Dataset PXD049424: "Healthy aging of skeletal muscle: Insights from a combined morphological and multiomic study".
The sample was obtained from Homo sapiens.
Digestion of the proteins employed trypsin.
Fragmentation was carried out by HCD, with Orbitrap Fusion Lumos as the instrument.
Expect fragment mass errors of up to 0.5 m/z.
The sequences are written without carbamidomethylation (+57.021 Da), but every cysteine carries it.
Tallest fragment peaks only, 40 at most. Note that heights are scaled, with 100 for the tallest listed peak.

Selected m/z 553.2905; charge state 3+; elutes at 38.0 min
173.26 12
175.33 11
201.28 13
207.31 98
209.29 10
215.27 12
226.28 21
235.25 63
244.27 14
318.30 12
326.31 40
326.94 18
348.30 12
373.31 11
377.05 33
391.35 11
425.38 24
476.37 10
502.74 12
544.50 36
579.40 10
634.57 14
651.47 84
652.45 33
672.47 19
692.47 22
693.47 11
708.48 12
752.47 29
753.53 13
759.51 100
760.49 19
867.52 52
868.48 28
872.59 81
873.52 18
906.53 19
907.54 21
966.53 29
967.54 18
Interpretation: DKFTSIVDTPEHLR
How sure: 99%
Elemental formula: C73H116N20O24 | Mass error: +1.5 ppm | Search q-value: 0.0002 | Neutral mass: 1656.850 Da | Stretches of unproven order: D1-K2, T4-S5, P10-E11, H12-L13
Peaks accounted for: 651.47 y_5 | 867.52 y_7 | 326.31 y_5(2+) | 377.05 y_6(2+) | 652.45 y_5 13C | 752.47 y_6 | 966.53 y_8 | 868.48 y_7 13C | 425.38 y_3 | 692.47 b_6 | 226.28 b_2-H2O | 906.53 b_8 | 967.54 y_8 13C | 244.27 b_2 | 634.57 y_11(2+) | 753.53 y_6 13C | 175.33 y_1 | 373.31 b_3-H2O | 693.47 b_6 13C | 391.35 b_3 | 579.40 b_5